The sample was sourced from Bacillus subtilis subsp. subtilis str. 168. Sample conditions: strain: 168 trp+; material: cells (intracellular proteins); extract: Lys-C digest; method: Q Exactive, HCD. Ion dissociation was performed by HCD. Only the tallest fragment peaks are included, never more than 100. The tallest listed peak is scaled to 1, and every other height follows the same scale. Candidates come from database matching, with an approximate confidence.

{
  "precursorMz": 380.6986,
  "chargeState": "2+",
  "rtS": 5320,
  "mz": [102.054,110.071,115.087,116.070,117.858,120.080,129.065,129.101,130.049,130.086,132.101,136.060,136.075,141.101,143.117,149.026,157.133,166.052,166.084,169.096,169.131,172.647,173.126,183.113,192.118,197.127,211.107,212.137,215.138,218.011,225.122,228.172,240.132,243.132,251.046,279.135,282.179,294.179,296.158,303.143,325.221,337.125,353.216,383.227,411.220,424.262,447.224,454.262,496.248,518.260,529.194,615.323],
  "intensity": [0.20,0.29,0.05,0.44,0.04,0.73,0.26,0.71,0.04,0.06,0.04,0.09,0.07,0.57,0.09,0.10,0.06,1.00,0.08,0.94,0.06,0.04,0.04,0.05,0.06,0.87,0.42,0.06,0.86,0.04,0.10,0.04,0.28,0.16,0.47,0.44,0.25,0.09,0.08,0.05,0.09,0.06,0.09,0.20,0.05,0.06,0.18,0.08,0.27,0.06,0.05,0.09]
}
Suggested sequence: EIAPALM(+15.99)
Certainty: secure
PTMs: oxidation on M7
Chemical formula: C33H57N7O11S
Error: -1.4 ppm
Explained intensity: 35%
Cleavages seen: 5 of 6
Protein: Large ribosomal subunit protein uL5 (rplE, P12877)
Position in protein: 11-17
Organism: Bacillus subtilis
Measured neutral mass: 759.383 Da
Cleavage: one end was not made by the enzyme
Peak annotations: 102.054: a(1), 166.052: y(1), 215.138: a(2), 225.122: b(2)-H2O, 240.132: int(APA), 243.132: b(2), 279.135: y(2), 282.179: int(IAP), 296.158: b(3)-H2O, 353.216: int(IAPA), 383.227: a(4), 411.220: b(4), 447.224: y(4), 454.262: y(5)-CH4SO, 518.260: y(5)